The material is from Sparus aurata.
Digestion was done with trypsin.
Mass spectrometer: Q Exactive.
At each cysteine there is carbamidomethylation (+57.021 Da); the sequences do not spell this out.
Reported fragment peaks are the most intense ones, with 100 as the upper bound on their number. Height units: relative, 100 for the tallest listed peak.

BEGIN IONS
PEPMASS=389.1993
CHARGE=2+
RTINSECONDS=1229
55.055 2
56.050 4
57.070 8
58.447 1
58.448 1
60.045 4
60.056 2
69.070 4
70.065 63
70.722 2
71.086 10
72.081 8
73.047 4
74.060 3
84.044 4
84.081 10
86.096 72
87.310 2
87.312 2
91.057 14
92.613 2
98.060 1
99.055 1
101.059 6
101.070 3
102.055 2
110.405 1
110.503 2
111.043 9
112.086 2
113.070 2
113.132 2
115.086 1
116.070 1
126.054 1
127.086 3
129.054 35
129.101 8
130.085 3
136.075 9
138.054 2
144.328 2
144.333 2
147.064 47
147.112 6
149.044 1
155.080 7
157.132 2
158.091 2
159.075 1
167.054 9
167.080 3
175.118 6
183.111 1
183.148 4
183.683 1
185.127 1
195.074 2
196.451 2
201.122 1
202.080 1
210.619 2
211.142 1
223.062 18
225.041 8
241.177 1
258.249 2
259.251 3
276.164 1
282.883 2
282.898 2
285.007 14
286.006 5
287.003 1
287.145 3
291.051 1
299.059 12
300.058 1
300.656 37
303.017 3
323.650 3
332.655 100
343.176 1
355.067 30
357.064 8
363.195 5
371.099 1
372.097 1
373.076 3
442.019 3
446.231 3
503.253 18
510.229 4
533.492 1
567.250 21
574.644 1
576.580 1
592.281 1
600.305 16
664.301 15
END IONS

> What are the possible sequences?
IPGM[+15.9949]STR
Chance of being right: 0.99

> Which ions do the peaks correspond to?
mz,ion
60.045,imm S
70.065,imm P
74.060,imm T
86.096,imm L/I
112.086,imm R-NH3
158.091,y1-NH3
175.118,y1
183.148,a2
211.142,b2
276.164,y2
300.656,y6-CH4SO++
323.650,y6-H2O++
332.655,y6++
363.195,y3
446.231,y4-CH4SO
503.253,y5-CH4SO
510.229,y4
567.250,y5
600.305,y6-CH4SO
664.301,y6

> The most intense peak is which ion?
The identity of the m/z 332.655 peak is y6++: the last 6 residues (PGMSTR), charge 2+.

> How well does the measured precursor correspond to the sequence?
A theoretical m/z of 389.1998 puts the error at -1.3 ppm.

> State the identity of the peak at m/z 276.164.
mz=276.164; ion=y2; description=the last 2 residues (TR), charge 1+